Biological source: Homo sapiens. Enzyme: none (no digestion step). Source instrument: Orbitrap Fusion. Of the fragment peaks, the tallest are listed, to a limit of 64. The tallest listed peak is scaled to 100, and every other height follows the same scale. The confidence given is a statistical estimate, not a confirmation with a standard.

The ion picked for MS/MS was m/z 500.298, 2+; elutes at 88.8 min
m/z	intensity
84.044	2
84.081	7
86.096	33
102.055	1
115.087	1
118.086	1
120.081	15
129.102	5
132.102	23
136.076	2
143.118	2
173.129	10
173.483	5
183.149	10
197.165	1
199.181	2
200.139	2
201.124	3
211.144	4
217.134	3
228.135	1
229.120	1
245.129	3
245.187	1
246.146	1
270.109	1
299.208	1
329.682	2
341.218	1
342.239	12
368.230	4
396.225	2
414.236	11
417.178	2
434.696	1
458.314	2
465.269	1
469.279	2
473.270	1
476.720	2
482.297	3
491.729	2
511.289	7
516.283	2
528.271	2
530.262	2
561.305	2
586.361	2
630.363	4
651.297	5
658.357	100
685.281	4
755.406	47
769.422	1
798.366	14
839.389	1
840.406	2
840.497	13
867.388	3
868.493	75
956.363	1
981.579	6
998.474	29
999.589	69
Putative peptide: KLGDPFPIL (99%)
Theoretical neutral mass: 998.5801 Da
Cleavages seen: 6 of 8
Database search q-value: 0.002
From protein: Golgi pH regulator A (GPR89A, B7ZAQ6)
Position in protein: 126-134
Neutral mass: 998.581 Da
Stretches of unproven order: K1-G3
What each peak is:
m/z 132.102: y1
m/z 245.187: y2
m/z 342.239: y3
m/z 586.361: y5
m/z 299.208: b3
m/z 414.236: b4
m/z 511.289: b5
m/z 658.357: b6
m/z 329.682: b6++
m/z 755.406: b7
m/z 868.493: b8
m/z 396.225: b4-H2O
m/z 630.363: a6
m/z 840.497: a8
m/z 999.589: prec
m/z 183.149: PI-CO internal
m/z 211.144: PI internal
m/z 217.134: PF-CO internal
m/z 245.129: PF internal
m/z 270.109: GDP internal
m/z 417.178: GDPF internal
m/z 84.081: Imm-K-NH3
m/z 86.096: Imm-L/I
m/z 120.081: Imm-F